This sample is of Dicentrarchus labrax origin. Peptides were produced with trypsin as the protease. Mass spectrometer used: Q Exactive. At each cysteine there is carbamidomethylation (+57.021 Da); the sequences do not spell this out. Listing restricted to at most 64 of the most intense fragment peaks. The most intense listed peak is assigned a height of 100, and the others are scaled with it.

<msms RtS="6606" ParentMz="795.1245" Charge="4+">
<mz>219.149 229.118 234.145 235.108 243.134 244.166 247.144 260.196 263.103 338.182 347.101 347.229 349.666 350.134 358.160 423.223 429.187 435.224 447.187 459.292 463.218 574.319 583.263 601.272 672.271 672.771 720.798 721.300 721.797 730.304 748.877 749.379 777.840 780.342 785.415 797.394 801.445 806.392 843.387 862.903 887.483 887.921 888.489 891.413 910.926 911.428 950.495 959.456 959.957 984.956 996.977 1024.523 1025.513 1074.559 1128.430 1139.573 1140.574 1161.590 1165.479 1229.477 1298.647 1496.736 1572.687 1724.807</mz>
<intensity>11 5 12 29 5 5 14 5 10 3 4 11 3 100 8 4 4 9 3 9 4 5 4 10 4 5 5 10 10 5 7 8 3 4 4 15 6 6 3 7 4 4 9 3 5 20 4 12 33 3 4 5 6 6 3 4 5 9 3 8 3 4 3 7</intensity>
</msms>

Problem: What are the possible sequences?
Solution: YQHTAPVLDCAFYDPTHSWSGGLDAQLK 0.99

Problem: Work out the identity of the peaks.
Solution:
y(2) 260.196
y(4) 459.292
y(5) 574.319
y(8) 801.445
y(10) 1074.559
y(11) 1161.590
y(12) 1298.647
y(14) 1496.736
y(14)(2+) 748.877
y(15)(2+) 806.392
y(16)(2+) 887.921
y(18)(2+) 996.977
b(3) 429.187
b(5) 601.272
b(6)(2+) 349.666
b(7) 797.394
b(9) 1025.513
b(5)-H2O 583.263
DCA internal 347.101
y(14)(2+)+i 749.379

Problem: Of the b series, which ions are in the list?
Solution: b3, b5, b6, b7 and b9.

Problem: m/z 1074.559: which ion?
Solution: The ion y(10) accounts for m/z 1074.559: the last 10 residues (WSGGLDAQLK), charge 1+.